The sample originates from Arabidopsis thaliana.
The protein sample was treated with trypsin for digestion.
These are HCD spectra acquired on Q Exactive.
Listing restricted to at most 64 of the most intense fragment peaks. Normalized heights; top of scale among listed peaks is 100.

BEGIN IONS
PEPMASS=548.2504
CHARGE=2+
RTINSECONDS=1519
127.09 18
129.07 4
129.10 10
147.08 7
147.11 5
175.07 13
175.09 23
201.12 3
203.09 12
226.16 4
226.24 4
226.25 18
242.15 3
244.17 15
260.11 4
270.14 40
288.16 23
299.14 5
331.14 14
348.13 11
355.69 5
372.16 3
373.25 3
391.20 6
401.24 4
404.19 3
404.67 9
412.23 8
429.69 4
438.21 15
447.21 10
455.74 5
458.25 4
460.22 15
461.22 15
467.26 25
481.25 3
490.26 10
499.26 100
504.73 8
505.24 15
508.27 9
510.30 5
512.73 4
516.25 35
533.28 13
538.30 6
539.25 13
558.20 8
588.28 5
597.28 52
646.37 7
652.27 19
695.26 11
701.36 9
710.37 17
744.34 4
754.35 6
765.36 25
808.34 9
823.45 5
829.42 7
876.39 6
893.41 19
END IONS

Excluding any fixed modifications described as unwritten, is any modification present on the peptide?
Yes. Mods: phosphorylation on S6 and oxidation on M7.

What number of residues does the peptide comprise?
It has 9 residues.

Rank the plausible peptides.
  SSLLHS[+79.9663]M[+15.9949]PK [99%]

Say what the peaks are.
129.10  y1-H2O+
147.08  a2+
147.11  y1+
175.07  b2+
201.12  internal SL
226.16  y2-H2O+
244.17  y2+
270.14  b3-H2O+
288.16  b3+
299.14  y5-H3PO4++
348.13  y5++
355.69  y6-H3PO4++
373.25  a4+
391.20  y3+
401.24  b4+
404.67  y6++
412.23  y7-H3PO4++
455.74  y8-H3PO4++
460.22  y4-H3PO4+
461.22  y7++
499.26  prec-H3PO4++
504.73  y8++
510.30  a5+
516.25  prec-CH4SO++
538.30  b5+
539.25  prec-H2O++
558.20  y4+
597.28  y5-H3PO4+
695.26  y5+
710.37  y6-H3PO4+
744.34  y6-CH4SO+
754.35  b7-H3PO4+
808.34  y6+
823.45  y7-H3PO4+

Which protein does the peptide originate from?
Serine/threonine-protein kinase SRK2B (SRK2B, Q9C958), residues 149 to 157 (other genes whose proteins hold it: 2).

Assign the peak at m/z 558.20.
m/z 558.20: y4+, the last 4 residues (SMPK), charge 1+.